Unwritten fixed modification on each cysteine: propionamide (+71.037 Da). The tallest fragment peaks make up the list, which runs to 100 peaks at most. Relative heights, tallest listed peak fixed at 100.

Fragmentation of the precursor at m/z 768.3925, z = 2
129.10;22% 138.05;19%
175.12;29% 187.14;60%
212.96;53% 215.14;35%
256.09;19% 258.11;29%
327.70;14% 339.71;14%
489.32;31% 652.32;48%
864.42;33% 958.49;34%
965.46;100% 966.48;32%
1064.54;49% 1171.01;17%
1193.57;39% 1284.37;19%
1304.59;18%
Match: TLQEVTEMDSVKR 99%
Mods: none | Monoisotopic mass: 1534.7661 Da | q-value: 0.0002 | Protein match: Epiplakin 1 (EPPK1, A0A3Q1LMV9) | Protein's organism: Bos taurus | Precursor neutral mass: 1534.770 Da | Order taken from the database: T1-L2, E7-D9, S10-K12
Peak annotations: 175.12 = y1 | 489.32 = y4 | 864.42 = y7 | 965.46 = y8 | 1064.54 = y9 | 1193.57 = y10 | 215.14 = b2 | 1304.59 = y11-NH3 | 652.32 = y11-H2O^2+ | 187.14 = a2 | 258.11 = internal QE

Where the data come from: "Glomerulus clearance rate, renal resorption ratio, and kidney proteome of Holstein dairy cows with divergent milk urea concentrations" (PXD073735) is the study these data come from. The sample derives from Bos taurus. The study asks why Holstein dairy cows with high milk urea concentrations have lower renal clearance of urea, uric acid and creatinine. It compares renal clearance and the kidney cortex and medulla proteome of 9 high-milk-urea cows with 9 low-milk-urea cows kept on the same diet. The protease here was trypsin. Spectra were acquired on Q Exactive HF.